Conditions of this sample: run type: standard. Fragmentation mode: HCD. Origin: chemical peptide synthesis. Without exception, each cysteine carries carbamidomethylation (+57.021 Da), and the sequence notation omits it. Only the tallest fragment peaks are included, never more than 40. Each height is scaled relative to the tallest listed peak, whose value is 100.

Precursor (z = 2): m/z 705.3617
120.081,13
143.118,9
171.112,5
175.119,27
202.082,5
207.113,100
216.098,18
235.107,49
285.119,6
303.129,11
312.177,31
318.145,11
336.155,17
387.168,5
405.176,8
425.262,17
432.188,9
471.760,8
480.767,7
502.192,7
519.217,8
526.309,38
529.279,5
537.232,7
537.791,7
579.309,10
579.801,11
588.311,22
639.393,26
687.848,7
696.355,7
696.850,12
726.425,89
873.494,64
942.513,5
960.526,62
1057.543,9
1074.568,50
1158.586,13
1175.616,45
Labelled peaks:
| m/z | ion |
|---|---|
| 120.081 | imm F |
| 175.119 | y1 |
| 202.082 | internal NS |
| 207.113 | a2 |
| 216.098 | internal TN |
| 235.107 | b2 |
| 285.119 | internal TNS-H2O |
| 303.129 | internal TNS |
| 312.177 | y2 |
| 318.145 | b3-H2O |
| 336.155 | b3 |
| 425.262 | y3 |
| 432.188 | b4-H2O |
| 471.760 | y8-H2O++ |
| 480.767 | y8++ |
| 519.217 | b5-H2O |
| 526.309 | y4 |
| 529.279 | y9-NH3++ |
| 537.232 | b5 |
| 537.791 | y9++ |
| 579.309 | y10-H2O++ |
| 579.801 | y10-NH3++ |
| 588.311 | y10++ |
| 639.393 | y5 |
| 696.355 | prec-H2O++ |
| 696.850 | prec-NH3++ |
| 726.425 | y6 |
| 873.494 | y7 |
| 942.513 | y8-H2O |
| 960.526 | y8 |
| 1057.543 | y9-NH3 |
| 1074.568 | y9 |
| 1158.586 | y10-NH3 |
| 1175.616 | y10 |
Assignment: SFTNSFSLTIHR, 99%
Mods: none
Formula: C63H96N18O19
Monoisotopic mass: 1408.7099 Da
Intensity explained: 95%
Bonds covered: 10 of 11
Observed mass: 1408.709 Da
Order taken from the database: S1-F2